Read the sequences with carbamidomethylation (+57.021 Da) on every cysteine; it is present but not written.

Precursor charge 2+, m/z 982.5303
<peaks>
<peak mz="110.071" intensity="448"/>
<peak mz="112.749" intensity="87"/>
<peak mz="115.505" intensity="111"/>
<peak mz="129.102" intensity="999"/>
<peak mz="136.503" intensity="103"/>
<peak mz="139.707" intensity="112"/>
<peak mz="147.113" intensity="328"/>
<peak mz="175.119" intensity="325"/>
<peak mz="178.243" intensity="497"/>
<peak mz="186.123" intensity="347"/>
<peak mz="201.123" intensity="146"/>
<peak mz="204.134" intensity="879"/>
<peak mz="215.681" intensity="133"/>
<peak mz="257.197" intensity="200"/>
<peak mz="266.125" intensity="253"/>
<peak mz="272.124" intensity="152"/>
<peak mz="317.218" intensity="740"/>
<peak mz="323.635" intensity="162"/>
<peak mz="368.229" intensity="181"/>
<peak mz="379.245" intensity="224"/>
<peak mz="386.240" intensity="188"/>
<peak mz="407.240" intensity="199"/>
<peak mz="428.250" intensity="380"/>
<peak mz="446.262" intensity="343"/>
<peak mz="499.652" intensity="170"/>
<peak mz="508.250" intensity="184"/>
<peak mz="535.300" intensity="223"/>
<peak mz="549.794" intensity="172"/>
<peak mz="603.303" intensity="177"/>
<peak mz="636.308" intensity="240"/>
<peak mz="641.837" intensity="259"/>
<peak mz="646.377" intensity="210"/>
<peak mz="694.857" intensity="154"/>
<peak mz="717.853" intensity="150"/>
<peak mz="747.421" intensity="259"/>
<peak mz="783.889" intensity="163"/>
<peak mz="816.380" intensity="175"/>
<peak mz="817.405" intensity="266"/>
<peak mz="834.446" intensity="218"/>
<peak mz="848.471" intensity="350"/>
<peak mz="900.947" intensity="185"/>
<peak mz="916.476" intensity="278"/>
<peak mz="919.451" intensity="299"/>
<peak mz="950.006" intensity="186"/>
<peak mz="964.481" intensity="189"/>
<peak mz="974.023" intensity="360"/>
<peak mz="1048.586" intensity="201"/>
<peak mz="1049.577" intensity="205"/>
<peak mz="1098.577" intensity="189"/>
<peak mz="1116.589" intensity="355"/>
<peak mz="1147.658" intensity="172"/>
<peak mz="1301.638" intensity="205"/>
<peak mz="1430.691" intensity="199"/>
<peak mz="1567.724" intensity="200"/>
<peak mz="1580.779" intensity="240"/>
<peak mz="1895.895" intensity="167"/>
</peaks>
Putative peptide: KKETNTDVTVTTSLELGK
Posterior probability: 99%
Calculated mass: 1963.0474 Da | Error: -0.7 ppm | Matched intensity: 52% | Observed mass: 1963.046 Da
Annotated peaks:
129.102	y1-H2O
204.134	y2
317.218	y3
428.250	y4-H2O
974.023	prec-NH3 2+
1116.589	b10
848.471	y8
186.123	y2-H2O
446.262	y4
147.113	y1
916.476	b8
817.405	b7
747.421	y7
646.377	y6
1048.586	y10
257.197	b2
1098.577	b10-H2O
386.240	b3
368.229	b3-H2O
1147.658	y11
549.794	b10-H2O 2+
201.123	internal VT

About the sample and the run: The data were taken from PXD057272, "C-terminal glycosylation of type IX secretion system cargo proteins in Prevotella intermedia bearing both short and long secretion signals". Sample organism: Prevotella intermedia ATCC 25611 = DSM 20706. The sample: strain: ATCC 25611; medium: brain-heart infusion and tryptic soy broth with hemin, vitamin K and cysteine; time: 24 h growth. The proteins had been digested by trypsin. These spectra were measured on Orbitrap Fusion Lumos.